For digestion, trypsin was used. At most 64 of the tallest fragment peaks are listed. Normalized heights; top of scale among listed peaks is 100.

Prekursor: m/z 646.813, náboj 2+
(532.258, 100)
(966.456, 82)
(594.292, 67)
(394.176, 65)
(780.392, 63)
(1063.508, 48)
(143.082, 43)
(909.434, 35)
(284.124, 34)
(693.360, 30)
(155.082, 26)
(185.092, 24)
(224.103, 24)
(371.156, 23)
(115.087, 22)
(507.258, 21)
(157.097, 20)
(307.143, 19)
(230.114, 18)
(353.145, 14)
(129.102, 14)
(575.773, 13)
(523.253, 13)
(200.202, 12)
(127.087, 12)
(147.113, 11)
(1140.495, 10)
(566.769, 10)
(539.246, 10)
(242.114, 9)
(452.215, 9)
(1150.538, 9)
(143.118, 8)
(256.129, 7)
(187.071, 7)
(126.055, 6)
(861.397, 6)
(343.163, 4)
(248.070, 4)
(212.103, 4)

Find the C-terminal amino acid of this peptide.
K, lysine.

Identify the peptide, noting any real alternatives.
AASPGESVSISC[+57.0215]K
Certainty: 0.99

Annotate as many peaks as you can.
a2 = 115.087, int(PG-CO) = 127.087, y1-H2O = 129.102, b2 = 143.082, y1 = 147.113, int(PG) = 155.082, int(SP-CO) = 157.097, int(SP) = 185.092, int(GE) = 187.071, b3-H2O = 212.103, int(SPG-H2O) = 224.103, b3 = 230.114, int(SPG) = 242.114, int(SC[+57.0215]) = 248.070, int(ASP) = 256.129, int(PGE) = 284.124, y2 = 307.143, int(SPGE) = 371.156, y3 = 394.176, y4 = 507.258, y10-H2O++ = 523.253, y10++ = 532.258, y11-H2O++ = 566.769, y11++ = 575.773, y5 = 594.292, y6 = 693.360, y7 = 780.392, y8 = 909.434, y9 = 966.456, y10 = 1063.508, y11 = 1150.538

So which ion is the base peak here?
The m/z 532.258 peak is y10++, meaning the last 10 residues (PGESVSISCK), charge 2+.